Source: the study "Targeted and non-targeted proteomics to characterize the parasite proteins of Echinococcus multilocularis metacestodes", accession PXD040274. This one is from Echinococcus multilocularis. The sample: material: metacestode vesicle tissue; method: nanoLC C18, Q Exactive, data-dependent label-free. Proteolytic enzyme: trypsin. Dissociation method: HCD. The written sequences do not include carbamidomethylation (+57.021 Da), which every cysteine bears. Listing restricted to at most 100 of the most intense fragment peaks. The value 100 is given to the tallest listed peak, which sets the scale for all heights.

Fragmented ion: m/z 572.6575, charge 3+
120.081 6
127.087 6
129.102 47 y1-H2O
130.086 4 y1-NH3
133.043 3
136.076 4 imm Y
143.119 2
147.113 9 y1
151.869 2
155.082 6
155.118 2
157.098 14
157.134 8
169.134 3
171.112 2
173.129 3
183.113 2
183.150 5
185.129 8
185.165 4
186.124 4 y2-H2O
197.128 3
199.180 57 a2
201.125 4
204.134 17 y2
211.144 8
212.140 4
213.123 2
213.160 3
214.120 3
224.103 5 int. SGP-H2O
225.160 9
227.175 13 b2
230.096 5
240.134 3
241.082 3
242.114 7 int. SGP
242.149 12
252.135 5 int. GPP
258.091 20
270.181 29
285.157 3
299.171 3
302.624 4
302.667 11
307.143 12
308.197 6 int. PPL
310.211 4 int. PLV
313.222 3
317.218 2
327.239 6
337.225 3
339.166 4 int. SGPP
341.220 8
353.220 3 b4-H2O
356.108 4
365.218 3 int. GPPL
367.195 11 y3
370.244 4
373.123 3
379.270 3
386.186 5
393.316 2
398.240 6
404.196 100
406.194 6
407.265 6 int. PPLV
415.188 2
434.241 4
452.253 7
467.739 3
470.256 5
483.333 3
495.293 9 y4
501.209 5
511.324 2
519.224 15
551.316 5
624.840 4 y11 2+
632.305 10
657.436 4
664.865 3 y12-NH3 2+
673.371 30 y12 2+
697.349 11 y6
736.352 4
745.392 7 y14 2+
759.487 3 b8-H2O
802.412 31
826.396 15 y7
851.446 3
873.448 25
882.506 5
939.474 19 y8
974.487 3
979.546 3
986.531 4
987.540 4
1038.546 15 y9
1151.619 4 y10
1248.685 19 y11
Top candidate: ILSGPPLVLESDKYGK
Confidence: 0.99
Mass error: +0.1 ppm
Matched intensity: 40%
Cleavages seen: 12 of 15
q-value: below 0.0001
Protein match: 6-phosphogluconate dehydrogenase, decarboxylating (EmuJ_000846400, A0A068Y8L0)
Taxon: Echinococcus multilocularis
Order taken from the database: S3-G4, S11-D12
Looks chimeric with: GVIAGLIDPCK (2+), giving b2 157.098 | b3 270.181 | y2 307.143 | b4 341.220 | b5 398.240 | y3 404.196 | b6 511.324 | y4 519.224 | y5 632.305 | y7 802.412 | y8 873.448 | y9 986.531